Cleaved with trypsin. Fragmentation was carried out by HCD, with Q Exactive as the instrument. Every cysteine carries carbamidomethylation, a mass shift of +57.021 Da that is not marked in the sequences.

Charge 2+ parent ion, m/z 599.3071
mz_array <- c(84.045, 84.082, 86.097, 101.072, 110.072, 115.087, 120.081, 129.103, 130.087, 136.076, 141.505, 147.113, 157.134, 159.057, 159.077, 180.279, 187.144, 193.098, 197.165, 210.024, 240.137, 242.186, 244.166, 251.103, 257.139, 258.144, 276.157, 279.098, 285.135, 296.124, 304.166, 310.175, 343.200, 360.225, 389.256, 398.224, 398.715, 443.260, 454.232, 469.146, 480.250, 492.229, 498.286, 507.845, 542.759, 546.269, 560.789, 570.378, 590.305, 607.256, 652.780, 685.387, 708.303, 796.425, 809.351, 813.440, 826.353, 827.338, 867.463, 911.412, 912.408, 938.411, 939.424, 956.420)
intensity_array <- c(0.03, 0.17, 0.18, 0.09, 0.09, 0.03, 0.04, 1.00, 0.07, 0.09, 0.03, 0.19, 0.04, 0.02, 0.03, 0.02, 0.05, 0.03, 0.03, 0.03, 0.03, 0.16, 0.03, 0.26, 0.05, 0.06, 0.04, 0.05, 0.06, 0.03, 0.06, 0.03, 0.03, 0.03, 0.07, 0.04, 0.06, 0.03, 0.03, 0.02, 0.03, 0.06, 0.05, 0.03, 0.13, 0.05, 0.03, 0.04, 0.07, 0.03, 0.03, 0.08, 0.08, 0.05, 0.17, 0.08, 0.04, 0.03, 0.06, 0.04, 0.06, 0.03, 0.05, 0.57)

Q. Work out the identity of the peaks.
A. 84.045 = imm. E-H2O; 84.082 = imm. K-NH3; 86.097 = imm. L/I; 120.081 = imm. F; 129.103 = y1-H2O; 130.087 = y1-NH3; 147.113 = y1; 242.186 = b2; 258.144 = y2-H2O; 276.157 = y2; 389.256 = b3; 492.229 = y4; 542.759 = y9++; 607.256 = y5; 708.303 = y6; 809.351 = y7; 938.411 = y8-H2O; 956.420 = y8

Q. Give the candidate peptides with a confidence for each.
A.
1. LKFTTDSEEK: secure, 99%